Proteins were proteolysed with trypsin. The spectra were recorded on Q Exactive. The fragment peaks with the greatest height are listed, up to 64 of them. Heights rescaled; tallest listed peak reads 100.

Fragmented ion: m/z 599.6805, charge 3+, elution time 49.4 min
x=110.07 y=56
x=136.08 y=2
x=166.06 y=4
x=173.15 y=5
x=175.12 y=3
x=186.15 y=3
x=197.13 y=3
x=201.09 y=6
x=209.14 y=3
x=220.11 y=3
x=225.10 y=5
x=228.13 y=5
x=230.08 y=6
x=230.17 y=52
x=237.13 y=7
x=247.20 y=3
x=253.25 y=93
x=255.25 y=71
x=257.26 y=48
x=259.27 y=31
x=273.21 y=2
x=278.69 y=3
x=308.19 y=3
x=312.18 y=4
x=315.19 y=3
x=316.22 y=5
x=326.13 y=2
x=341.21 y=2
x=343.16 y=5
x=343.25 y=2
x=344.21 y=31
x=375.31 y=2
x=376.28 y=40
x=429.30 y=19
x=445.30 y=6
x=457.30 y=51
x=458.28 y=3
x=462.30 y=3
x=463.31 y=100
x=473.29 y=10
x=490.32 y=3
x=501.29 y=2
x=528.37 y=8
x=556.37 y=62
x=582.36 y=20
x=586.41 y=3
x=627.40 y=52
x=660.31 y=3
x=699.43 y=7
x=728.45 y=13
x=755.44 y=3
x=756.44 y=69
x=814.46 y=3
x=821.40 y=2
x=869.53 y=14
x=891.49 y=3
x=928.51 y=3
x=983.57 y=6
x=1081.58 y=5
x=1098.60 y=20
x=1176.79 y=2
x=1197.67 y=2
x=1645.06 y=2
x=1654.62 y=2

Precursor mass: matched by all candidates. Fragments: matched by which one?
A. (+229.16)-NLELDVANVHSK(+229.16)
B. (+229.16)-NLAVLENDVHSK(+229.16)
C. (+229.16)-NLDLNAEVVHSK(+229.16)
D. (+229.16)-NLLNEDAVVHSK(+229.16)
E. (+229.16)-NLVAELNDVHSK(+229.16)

Option E. Ion matches (b and y): 9 for A, 12 for B, 7 for C, 9 for D and 14 for E.

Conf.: firm, 99%
Identified fragments:
m/z 110.07: imm(H)
m/z 201.09: AE internal
m/z 209.14: VH-CO internal
m/z 225.10: HS internal
m/z 228.13: LN internal
m/z 230.08: ND internal
m/z 230.17: cleaved tag
m/z 237.13: VH internal
m/z 316.22: a1
m/z 341.21: y4-H2O²⁺
m/z 343.16: LND internal
m/z 344.21: b1
m/z 376.28: y1
m/z 429.30: a2
m/z 445.30: y2-H2O
m/z 457.30: b2
m/z 463.31: y2
m/z 528.37: a3
m/z 556.37: b3
m/z 582.36: y3-H2O
m/z 627.40: b4
m/z 699.43: y4
m/z 728.45: a5
m/z 756.44: b5
m/z 814.46: y5
m/z 869.53: b6
m/z 928.51: y6
m/z 983.57: b7
m/z 1081.58: b8-NH3
m/z 1098.60: b8
m/z 1197.67: b9